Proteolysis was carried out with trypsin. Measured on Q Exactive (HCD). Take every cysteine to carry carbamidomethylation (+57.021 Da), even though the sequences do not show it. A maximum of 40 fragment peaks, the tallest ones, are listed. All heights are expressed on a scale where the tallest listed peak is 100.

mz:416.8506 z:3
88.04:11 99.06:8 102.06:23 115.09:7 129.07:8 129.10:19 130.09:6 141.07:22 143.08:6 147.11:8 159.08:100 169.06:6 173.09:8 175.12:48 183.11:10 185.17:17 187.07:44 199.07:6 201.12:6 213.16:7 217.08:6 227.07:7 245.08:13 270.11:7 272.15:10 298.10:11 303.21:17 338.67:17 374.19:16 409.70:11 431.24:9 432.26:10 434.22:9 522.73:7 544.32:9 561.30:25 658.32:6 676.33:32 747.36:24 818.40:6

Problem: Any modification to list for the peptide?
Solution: No, none.

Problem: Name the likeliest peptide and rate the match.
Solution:
1. DAEDAADEEKR - confident

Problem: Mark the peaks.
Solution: 88.04 (a(1)); 102.06 (imm E); 115.09 (int AA-CO); 143.08 (int AA); 159.08 (a(2)); 169.06 (b(2)-H2O); 175.12 (y(1)); 187.07 (b(2)); 217.08 (int ED-CO); 227.07 (int ED-H2O); 245.08 (int ED); 272.15 (y(4)-H2O²⁺); 298.10 (b(3)-H2O); 303.21 (y(2)); 338.67 (y(5)²⁺); 374.19 (y(6)²⁺); 409.70 (y(7)²⁺); 432.26 (y(3)); 522.73 (y(9)-H2O²⁺); 561.30 (y(4)); 658.32 (y(5)-H2O); 676.33 (y(5)); 747.36 (y(6)); 818.40 (y(7))

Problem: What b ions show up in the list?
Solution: b2.

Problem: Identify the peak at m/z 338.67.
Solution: The ion y(5)²⁺ gives the peak at m/z 338.67; it corresponds to the last 5 residues (DEEKR), charge 2+.